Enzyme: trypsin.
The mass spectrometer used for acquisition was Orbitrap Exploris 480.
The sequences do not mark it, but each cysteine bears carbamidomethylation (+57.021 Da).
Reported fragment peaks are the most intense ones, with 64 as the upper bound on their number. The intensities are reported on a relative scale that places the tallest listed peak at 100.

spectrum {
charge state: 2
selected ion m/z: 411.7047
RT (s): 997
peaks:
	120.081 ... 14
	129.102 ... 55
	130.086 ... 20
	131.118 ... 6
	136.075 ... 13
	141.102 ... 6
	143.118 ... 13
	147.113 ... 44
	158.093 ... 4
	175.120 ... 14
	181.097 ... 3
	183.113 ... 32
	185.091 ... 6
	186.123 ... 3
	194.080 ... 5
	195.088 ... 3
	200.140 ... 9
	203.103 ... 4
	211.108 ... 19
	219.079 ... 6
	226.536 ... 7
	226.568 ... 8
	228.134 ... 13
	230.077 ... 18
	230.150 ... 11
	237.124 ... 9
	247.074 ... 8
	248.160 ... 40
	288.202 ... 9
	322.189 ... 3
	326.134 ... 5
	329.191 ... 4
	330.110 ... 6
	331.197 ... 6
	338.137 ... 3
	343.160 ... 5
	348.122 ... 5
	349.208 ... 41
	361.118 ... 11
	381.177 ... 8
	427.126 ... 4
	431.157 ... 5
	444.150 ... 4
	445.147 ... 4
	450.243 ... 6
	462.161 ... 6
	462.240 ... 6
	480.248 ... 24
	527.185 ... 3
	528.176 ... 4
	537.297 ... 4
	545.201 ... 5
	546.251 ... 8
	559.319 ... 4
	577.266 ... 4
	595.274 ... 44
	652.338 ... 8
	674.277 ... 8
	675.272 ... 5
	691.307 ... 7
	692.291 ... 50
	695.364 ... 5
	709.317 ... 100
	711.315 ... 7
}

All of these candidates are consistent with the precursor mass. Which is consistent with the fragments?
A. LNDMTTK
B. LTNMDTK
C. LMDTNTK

Final answer: A, LNDMTTK. Counting the matched b and y ions gives 8 for A, 3 for B and 3 for C.

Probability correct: 99%
Peak identities: 147.113 y1, 248.160 y2, 349.208 y3, 480.248 y4, 595.274 y5, 709.317 y6, 228.134 b2, 343.160 b3, 129.102 y1-H2O, 130.086 y1-NH3, 230.150 y2-H2O, 331.197 y3-H2O, 462.240 y4-H2O, 577.266 y5-H2O, 691.307 y6-H2O, 692.291 y6-NH3, 211.108 b2-NH3, 326.134 b3-NH3, 200.140 a2, 185.091 internal TT-H2O, 203.103 internal TT, 219.079 internal DM-CO, 230.077 internal ND, 247.074 internal DM, 330.110 internal DMT-H2O, 348.122 internal DMT, 361.118 internal NDM, 462.161 internal NDMT